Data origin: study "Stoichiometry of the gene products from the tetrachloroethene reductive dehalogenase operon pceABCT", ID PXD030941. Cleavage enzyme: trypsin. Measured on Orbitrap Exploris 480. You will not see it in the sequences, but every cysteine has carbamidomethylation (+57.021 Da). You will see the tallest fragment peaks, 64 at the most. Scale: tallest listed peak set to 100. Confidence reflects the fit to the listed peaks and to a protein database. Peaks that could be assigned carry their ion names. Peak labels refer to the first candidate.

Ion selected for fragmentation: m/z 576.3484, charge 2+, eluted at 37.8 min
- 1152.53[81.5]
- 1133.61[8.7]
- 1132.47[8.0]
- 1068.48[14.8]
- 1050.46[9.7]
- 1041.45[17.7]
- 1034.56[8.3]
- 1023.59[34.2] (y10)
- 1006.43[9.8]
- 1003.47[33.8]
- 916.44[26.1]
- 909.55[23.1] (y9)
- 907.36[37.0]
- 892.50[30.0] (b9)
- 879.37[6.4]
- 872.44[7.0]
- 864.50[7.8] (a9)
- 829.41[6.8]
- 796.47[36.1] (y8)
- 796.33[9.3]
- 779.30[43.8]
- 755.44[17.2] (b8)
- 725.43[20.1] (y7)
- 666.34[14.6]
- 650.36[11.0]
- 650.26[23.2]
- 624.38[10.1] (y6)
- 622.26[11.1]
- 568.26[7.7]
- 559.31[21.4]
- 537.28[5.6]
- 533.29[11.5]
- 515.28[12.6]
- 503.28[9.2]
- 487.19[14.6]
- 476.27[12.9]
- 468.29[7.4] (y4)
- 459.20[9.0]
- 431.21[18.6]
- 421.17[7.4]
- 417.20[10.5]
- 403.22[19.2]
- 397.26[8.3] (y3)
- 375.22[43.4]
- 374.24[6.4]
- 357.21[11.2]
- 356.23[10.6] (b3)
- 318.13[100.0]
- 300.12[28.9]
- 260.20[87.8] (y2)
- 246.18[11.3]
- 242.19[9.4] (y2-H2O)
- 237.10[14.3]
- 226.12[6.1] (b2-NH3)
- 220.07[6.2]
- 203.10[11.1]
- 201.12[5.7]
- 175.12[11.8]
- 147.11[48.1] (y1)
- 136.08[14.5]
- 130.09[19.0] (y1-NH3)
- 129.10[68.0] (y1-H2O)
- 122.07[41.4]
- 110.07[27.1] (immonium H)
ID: KNIATGVAHIK
Probability correct: 99%
Mods: none | Elemental formula: C51H90N16O14 | Calculated monoisotopic mass: 1150.6822 Da | Precursor error: +0.0 ppm | Intensity explained: 35% | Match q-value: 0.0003